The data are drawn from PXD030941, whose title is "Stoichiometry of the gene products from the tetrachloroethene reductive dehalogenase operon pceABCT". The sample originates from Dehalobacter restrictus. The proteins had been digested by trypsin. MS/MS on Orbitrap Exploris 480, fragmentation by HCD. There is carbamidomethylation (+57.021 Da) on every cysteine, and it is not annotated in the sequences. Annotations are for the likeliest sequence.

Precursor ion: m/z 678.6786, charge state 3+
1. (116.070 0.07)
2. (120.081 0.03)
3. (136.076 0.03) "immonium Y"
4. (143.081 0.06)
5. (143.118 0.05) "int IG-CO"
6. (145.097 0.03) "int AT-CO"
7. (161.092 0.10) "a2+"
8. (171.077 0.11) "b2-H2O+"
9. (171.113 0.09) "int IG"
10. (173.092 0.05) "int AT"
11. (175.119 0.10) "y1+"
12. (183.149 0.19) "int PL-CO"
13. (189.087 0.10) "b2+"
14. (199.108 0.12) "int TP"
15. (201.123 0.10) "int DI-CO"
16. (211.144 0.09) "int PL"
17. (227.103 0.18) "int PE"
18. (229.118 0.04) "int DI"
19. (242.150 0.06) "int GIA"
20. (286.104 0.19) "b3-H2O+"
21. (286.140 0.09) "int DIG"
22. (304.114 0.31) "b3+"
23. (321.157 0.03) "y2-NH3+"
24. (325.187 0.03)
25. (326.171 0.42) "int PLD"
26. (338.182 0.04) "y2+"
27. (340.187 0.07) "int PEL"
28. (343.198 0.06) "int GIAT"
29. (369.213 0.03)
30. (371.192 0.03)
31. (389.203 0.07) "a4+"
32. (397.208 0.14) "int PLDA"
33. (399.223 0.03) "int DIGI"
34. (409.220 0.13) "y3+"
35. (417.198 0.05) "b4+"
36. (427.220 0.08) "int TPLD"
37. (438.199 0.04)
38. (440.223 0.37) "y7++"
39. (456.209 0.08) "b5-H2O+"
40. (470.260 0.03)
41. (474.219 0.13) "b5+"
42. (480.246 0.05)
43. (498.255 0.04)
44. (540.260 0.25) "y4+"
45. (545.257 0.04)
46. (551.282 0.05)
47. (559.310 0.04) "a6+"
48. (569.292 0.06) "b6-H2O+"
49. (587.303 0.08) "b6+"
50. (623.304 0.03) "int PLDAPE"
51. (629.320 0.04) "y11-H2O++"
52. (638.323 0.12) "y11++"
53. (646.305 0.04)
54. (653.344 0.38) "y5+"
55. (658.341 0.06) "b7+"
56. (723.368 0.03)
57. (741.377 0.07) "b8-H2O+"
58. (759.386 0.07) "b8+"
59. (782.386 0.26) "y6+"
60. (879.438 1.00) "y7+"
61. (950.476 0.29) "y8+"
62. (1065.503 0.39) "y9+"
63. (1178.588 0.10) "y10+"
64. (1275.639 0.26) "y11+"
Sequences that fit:
1) STDIGIATPLDAPELMAYR - almost certain, 99%
PTMs: none; Elemental formula: C89H144N22O30S; Cleavages seen: 17 of 18; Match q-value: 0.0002; Protein's organism: Dehalobacter restrictus; Measured neutral mass: 2033.014 Da; Cleavage: one end was not made by the enzyme; Order taken from the database: S1-T2